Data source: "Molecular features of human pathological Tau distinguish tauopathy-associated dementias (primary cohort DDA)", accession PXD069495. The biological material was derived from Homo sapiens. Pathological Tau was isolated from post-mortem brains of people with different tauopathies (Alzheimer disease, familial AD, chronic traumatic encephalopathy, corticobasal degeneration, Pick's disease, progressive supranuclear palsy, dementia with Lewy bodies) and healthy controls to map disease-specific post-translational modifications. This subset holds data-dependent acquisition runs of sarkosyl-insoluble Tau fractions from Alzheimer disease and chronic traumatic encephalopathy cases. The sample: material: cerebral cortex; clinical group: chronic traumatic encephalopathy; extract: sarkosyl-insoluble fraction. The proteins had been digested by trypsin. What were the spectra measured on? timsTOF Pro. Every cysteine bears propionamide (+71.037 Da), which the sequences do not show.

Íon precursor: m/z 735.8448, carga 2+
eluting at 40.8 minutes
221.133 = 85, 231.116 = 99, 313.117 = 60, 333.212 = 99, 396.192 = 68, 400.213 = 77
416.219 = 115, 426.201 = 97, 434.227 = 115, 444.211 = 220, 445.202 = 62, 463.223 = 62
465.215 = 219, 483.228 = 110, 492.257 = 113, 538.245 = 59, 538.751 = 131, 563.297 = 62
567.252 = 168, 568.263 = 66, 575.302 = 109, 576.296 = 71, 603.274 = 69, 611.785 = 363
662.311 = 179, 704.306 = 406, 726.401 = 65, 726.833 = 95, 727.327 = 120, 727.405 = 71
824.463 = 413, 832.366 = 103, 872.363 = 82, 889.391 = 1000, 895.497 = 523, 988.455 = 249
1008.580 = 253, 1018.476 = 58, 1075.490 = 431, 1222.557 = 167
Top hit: FTFSVGQHNYDR (confident)
Mods: none | Chemical formula: C66H91N19O20 | Source protein: Voltage-dependent calcium channel subunit alpha-2/delta-1 (CACNA2D1, P54289) | Residues whose order the peaks leave open: Y10-R12
Annotated peaks:
y4+: 567.252
y5+: 704.306
y6+: 832.366
y7+: 889.391
y7++: 445.202
y8+: 988.455
y9+: 1075.490
y9++: 538.245
y10+: 1222.557
y10++: 611.785
y11++: 662.311
b3+: 396.192
b4+: 483.228
b9+: 1018.476
y7-NH3+: 872.363
y10-NH3++: 603.274
b2-H2O+: 231.116
b4-H2O+: 465.215
b8-NH3++: 444.211
precursor-H2O++: 726.833
precursor-NH3++: 727.327